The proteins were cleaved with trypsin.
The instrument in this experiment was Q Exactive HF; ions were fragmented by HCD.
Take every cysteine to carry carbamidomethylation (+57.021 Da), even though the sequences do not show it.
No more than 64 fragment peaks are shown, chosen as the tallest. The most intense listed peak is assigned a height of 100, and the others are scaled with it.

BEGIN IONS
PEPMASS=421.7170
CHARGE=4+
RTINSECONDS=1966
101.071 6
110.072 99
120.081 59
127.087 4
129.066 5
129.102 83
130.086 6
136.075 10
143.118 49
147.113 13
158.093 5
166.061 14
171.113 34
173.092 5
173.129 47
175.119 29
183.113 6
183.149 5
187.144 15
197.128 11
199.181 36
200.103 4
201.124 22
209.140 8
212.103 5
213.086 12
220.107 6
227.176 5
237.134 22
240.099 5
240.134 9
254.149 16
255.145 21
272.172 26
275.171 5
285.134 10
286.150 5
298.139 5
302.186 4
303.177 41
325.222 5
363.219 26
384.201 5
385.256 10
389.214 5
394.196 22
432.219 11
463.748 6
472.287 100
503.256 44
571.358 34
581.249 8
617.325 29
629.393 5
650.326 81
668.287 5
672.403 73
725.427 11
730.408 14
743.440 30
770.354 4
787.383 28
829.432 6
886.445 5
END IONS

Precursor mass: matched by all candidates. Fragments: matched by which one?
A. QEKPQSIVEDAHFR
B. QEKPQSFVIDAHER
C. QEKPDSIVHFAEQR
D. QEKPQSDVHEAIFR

QEKPDSIVHFAEQR (C).

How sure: near certain
Explained peaks:
- 101.071: a1
- 110.072: Imm-H
- 120.081: Imm-F
- 158.093: y1-NH3
- 175.119: y1
- 240.099: b2-H2O
- 286.150: y2-NH3
- 303.177: y2
- 384.201: int. VHF
- 394.196: y6++
- 432.219: y3
- 503.256: y4
- 650.326: y5
- 668.287: b6-NH3
- 770.354: y6-NH3
- 787.383: y6
- 886.445: y7